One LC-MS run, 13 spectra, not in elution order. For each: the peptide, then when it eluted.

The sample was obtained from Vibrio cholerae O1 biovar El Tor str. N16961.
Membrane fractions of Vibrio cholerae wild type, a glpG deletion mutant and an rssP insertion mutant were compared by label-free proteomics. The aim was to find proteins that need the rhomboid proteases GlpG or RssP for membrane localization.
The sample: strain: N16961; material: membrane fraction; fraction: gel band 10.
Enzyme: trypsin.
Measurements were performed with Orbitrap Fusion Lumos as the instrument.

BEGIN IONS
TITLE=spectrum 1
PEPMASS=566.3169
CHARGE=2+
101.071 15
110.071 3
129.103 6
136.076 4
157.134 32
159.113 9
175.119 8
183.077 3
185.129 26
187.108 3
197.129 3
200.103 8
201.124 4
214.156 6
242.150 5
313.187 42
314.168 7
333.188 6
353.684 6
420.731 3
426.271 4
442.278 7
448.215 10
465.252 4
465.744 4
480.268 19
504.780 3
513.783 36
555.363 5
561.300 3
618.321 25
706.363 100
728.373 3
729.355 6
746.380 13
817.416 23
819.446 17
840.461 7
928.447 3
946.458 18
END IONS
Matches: {"LAQLPEPAHR": "confident, 99%"}
Peak annotations: 706.36 y6, 313.19 b3, 157.13 a2, 185.13 b2, 480.27 y4, 819.45 y7, 101.07 Q immonium, 175.12 y1, 200.10 int(AQ), 353.68 y6++, 214.16 int(QL-CO), 242.15 int(QL), 426.27 b4, 465.74 y8-NH3++, 465.25 y8-H2O++, 110.07 H immonium
Further peaks fit a co-eluting peptide: ALEAQGIDASR [z=2] - 333.19 y3, 448.22 y4, 561.30 y5, 618.32 y6, 746.38 y7, 817.42 y8, 946.46 y9
Elution time: 14.4 minutes

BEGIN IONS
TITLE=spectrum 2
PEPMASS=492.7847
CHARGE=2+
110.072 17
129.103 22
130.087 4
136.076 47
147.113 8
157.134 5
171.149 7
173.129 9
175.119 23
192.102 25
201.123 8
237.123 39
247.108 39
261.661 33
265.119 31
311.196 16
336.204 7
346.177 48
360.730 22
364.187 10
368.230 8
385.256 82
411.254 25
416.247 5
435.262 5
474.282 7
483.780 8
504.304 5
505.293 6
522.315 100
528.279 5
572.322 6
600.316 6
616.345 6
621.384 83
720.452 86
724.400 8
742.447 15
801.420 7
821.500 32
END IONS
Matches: {"YTVVHPIR": "confident, 99%"}
Peak annotations: 522.32 y4, 720.45 y6, 621.38 y5, 385.26 y3, 346.18 b3-H2O, 136.08 Y immonium, 237.12 a2, 247.11 b2-H2O, 261.66 y4++, 821.50 y7, 265.12 b2, 411.25 y7++, 175.12 y1, 360.73 y6++, 110.07 H immonium, 311.20 y5++, 364.19 b3, 173.13 int(TV-CO), 483.78 parent-H2O++, 368.23 y3-NH3, 201.12 int(TV), 336.20 int(VVH), 600.32 b5, 572.32 a5, 505.29 y4-NH3, 504.30 y4-H2O
Elution time: 14.3 minutes

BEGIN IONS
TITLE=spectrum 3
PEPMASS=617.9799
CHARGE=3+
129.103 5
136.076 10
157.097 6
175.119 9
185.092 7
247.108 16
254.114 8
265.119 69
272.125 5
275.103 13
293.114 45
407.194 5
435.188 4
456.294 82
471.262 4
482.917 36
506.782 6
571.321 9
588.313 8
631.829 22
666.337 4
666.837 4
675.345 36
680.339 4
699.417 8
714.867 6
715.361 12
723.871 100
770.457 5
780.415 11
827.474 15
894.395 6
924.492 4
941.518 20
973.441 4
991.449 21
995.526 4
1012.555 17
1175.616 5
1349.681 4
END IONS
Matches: {"EYLPSSYANGAKDPIAR": "confident, 99%"}
Peak annotations: 723.87 y14++, 456.29 y4, 265.12 a2, 293.11 b2, 675.35 y13++, 482.92 y14+++, 631.83 y12++, 941.52 y9, 1012.56 y10, 827.47 y8, 275.10 b2-H2O, 715.36 y14-NH3++, 780.42 y15++, 136.08 Y immonium, 571.32 y5, 175.12 y1, 588.31 y11++, 699.42 y6, 254.11 int(PSS-H2O), 185.09 int(PS), 506.78 y10++, 157.10 int(PS-CO), 714.87 y14-H2O++, 272.13 int(PSS), 1175.62 y11, 770.46 y7, 666.84 y13-NH3++, 924.49 y9-NH3, 471.26 y9++, 666.34 y13-H2O++, 995.53 y10-NH3, 1349.68 y13, 435.19 int(PSSY)
Elution time: 18.2 minutes

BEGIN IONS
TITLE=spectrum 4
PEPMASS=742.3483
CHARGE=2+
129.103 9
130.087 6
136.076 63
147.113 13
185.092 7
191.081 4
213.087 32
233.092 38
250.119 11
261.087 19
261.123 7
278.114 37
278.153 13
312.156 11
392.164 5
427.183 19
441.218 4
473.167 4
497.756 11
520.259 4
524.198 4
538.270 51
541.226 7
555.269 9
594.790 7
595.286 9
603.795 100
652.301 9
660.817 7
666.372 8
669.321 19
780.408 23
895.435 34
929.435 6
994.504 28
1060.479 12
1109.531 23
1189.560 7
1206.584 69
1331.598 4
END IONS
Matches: {"YNPDVDNKPYMK": "confident, 99%"}
Peak annotations: 603.80 y10++, 1206.58 y10, 136.08 Y immonium, 538.27 y4, 278.11 b2, 895.44 y7, 213.09 int(PD), 994.50 y8, 780.41 y6, 1109.53 y9, 427.18 int(PDVD), 669.32 int(PDVDNK), 261.09 b2-NH3, 278.15 y2, 147.11 y1, 250.12 a2, 312.16 int(PDV), 497.76 y8++, 129.10 y1-H2O, 652.30 y11-NH3++, 595.29 y10-NH3++, 555.27 y9++, 666.37 y5, 594.79 y10-H2O++, 185.09 int(PD-CO), 660.82 y11++, 541.23 int(PDVDN), 1189.56 y10-NH3, 261.12 int(PY), 130.09 y1-NH3, 392.16 int(PYM), 441.22 y3, 520.26 y4-H2O, 473.17 b4-NH3
Elution time: 14.4 minutes

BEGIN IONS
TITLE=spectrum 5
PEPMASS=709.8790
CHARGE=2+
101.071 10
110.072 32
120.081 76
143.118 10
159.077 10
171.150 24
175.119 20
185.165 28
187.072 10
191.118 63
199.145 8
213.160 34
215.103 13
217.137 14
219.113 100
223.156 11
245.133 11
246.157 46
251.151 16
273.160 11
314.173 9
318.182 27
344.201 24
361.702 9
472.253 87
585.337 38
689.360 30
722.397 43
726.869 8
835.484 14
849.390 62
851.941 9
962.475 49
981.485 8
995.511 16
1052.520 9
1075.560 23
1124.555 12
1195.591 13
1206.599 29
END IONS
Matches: {"LVMLLC[Carbamidomethyl]GTENIR": "confident, 99%"}
Peak annotations: 849.39 y7, 962.48 y8, 213.16 b2, 689.36 y6, 1206.60 y10, 185.17 a2, 344.20 b3, 1075.56 y9, 175.12 y1
Further peaks fit a co-eluting peptide: FAVVDAQSGEQHLSGLAEC[Carbamidomethyl]LHLPEAR [z=4] - 219.11 b2, 246.16 y2, 318.18 b3, 472.25 y4, 585.34 y5, 722.40 y6, 835.48 y7, 995.51 y8, 1124.56 y9, 1195.59 y10
Elution time: 22.2 minutes

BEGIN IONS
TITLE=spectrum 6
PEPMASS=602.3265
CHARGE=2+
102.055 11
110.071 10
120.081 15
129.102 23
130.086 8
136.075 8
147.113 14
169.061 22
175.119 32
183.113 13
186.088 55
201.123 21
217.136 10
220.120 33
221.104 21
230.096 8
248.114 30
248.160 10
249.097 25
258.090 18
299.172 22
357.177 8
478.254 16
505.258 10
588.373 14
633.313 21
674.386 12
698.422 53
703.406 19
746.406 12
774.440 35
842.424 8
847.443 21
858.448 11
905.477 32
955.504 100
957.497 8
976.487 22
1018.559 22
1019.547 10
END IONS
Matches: {"GQLMADQLVTK": "confident, 99%"}
Peak annotations: 186.09 b2, 774.44 y7, 905.48 y8, 129.10 y1-H2O, 299.17 b3, 1018.56 y9, 169.06 b2-NH3, 703.41 y6, 147.11 y1, 588.37 y5, 248.16 y2, 357.18 int(DQL), 130.09 y1-NH3
Elution time: 17.6 minutes

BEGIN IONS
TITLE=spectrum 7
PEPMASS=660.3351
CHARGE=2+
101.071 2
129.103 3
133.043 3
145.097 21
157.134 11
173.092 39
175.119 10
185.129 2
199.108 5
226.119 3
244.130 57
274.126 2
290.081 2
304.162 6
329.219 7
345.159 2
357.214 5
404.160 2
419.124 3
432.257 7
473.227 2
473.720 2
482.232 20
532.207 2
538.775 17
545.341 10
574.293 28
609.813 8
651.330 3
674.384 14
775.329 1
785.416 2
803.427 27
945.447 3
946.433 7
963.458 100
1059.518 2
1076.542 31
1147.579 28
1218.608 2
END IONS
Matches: {"TAAIC[Carbamidomethyl]EELKER": "confident, 99%"}
Peak annotations: 963.46 y7, 244.13 b3, 173.09 b2, 1076.54 y8, 1147.58 y9, 574.29 y9++, 803.43 y6, 145.10 a2, 482.23 y7++, 538.78 y8++, 674.38 y5, 157.13 int(AI-CO), 545.34 y4, 175.12 y1, 609.81 y10++, 329.22 a4, 432.26 y3, 946.43 y7-NH3, 304.16 y2, 357.21 b4, 651.33 parent-H2O++, 945.45 y7-H2O, 419.12 int(C[Carbamidomethyl]EE), 133.04 C(cam) immonium, 226.12 b3-H2O, 290.08 int(C[Carbamidomethyl]E), 473.72 y7-NH3++, 185.13 int(AI), 532.21 int(IC[Carbamidomethyl]EE), 785.42 y6-H2O, 345.16 int(AIC[Carbamidomethyl]), 1218.61 y10, 1059.52 y8-NH3, 473.23 y7-H2O++, 775.33 b7
Elution time: 15.2 minutes

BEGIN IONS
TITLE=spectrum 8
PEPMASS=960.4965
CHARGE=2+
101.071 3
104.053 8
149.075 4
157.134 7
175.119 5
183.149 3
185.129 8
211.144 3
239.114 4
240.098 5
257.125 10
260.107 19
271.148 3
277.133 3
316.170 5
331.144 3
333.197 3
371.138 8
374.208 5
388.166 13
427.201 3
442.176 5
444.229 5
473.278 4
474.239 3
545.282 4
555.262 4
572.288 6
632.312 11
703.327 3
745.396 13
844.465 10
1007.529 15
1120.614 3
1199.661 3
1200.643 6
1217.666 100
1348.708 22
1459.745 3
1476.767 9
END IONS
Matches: {"ALMQQMPIYVLSANGQR": "confident, 99%"}
Peak annotations: 1217.67 y11, 1348.71 y12, 260.11 int(MQ), 1007.53 y9, 745.40 y7, 388.17 int(MQQ), 632.31 y6, 844.47 y8, 257.13 int(QQ), 1476.77 y13, 185.13 b2, 104.05 M immonium, 157.13 a2, 572.29 b5, 1200.64 y11-NH3, 316.17 b3, 444.23 b4, 374.21 int(PIY), 175.12 y1, 473.28 int(PIYV), 545.28 y5, 555.26 b5-NH3, 183.15 int(PI-CO), 1120.61 y10, 427.20 b4-NH3, 1459.75 y13-NH3, 474.24 y4, 101.07 Q immonium, 1199.66 y11-H2O, 211.14 int(PI), 703.33 b6
Elution time: 22.8 minutes

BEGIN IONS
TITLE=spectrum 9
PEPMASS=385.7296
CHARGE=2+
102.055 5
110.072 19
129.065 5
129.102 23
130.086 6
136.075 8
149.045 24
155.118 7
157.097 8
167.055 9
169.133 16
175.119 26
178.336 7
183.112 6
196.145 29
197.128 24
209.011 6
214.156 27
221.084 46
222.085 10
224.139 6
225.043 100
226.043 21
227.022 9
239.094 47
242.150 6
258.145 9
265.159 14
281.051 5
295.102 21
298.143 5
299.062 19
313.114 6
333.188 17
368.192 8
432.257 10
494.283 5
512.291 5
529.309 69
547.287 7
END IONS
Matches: {"QLPVGTR": "probable, 95%"}
Peak annotations: 529.31 y5, 214.16 a2, 175.12 y1, 333.19 y3, 265.16 y5++, 432.26 y4, 258.15 int(VGT), 224.14 b2-H2O, 242.15 b2
Elution time: 13.1 minutes

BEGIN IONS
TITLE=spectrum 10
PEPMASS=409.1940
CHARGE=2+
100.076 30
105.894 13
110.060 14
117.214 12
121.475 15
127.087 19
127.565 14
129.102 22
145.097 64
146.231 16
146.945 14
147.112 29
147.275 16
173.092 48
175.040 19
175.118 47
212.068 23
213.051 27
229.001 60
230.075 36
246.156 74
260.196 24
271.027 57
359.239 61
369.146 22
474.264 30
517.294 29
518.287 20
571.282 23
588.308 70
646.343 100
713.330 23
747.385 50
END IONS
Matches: {"DNNDLAR": "confident, 99%"}
Peak annotations: 246.16 y2, 588.31 y5, 359.24 y3, 175.12 y1, 230.08 b2, 474.26 y4, 213.05 b2-NH3, 571.28 y5-NH3, 212.07 b2-H2O
Elution time: 11.2 minutes

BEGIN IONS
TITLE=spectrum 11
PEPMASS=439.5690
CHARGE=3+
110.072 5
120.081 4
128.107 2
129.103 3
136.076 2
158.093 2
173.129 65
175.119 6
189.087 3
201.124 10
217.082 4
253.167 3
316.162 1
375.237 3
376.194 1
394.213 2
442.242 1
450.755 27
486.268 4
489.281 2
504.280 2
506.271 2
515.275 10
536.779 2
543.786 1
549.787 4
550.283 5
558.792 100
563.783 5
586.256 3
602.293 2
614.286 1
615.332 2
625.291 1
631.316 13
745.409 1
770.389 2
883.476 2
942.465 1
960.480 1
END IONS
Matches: {"SLSELRPNGTSR": "confident, 99%"}
Peak annotations: 558.79 y10++, 173.13 a2, 450.76 y8++, 631.32 y6, 515.28 y9++, 201.12 b2, 175.12 y1, 550.28 y10-NH3++, 549.79 y10-H2O++, 217.08 int(SE), 486.27 int(SELR), 189.09 int(TS), 394.21 y7++, 615.33 y11++, 506.27 y9-H2O++, 883.48 y8-NH3, 770.39 y7-NH3, 158.09 y1-NH3, 442.24 y8-NH3++, 614.29 y6-NH3, 316.16 y6++
Elution time: 13.9 minutes

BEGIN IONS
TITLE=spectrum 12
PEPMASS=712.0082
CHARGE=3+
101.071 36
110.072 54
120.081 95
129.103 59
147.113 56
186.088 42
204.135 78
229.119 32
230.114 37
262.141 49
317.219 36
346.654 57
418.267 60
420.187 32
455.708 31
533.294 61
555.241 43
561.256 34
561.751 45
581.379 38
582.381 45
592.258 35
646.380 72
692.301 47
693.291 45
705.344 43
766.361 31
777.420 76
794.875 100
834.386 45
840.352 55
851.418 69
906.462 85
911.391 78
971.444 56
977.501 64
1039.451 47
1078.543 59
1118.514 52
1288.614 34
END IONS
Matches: {"QELSDHFAQTAEMLDTLGK": "confident, 99%"}
Peak annotations: 120.08 F immonium, 906.46 y8, 204.14 y2, 911.39 b8-NH3, 777.42 y7, 646.38 y6, 977.50 y9, 533.29 y5, 418.27 y4, 1078.54 y10, 129.10 y1-H2O, 346.65 b6-H2O++, 147.11 y1, 840.35 b7-NH3, 110.07 H immonium, 692.30 b6-H2O, 1039.45 b9-NH3, 693.29 b6-NH3, 555.24 b5-H2O, 230.11 a2, 101.07 a1, 317.22 y3, 229.12 int(LD), 420.19 b7-H2O++, 455.71 b8-H2O++
Elution time: 22.6 minutes

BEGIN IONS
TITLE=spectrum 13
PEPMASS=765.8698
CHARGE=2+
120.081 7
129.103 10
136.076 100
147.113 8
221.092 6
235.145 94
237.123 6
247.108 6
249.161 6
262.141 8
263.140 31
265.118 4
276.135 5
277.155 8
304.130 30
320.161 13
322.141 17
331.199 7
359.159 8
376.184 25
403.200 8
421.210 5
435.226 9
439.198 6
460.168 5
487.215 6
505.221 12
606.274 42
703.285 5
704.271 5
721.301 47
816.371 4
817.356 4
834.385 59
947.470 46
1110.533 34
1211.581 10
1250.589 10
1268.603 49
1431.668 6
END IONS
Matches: {"VYGTYLLDTENDK": "confident, 99%"}
Peak annotations: 136.08 Y immonium, 235.15 a2, 834.39 y7, 1268.60 y11, 721.30 y6, 947.47 y8, 606.27 y5, 1110.53 y9, 263.14 b2, 304.13 int(YGT-H2O), 376.18 y3, 322.14 int(YGT), 320.16 b3, 505.22 y4, 1250.59 y11-H2O, 129.10 y1-H2O, 1211.58 y10, 435.23 int(GTYL), 147.11 y1, 262.14 y2, 403.20 b4-H2O, 277.16 int(YL), 359.16 y3-NH3, 247.11 int(TY-H2O), 221.09 int(YG), 487.22 y4-H2O, 249.16 int(YL-CO), 237.12 int(TY-CO), 1431.67 y12, 703.29 y6-H2O, 704.27 y6-NH3, 421.21 b4, 460.17 int(DTEN), 265.12 int(TY), 817.36 y7-NH3, 816.37 y7-H2O
Elution time: 20.9 minutes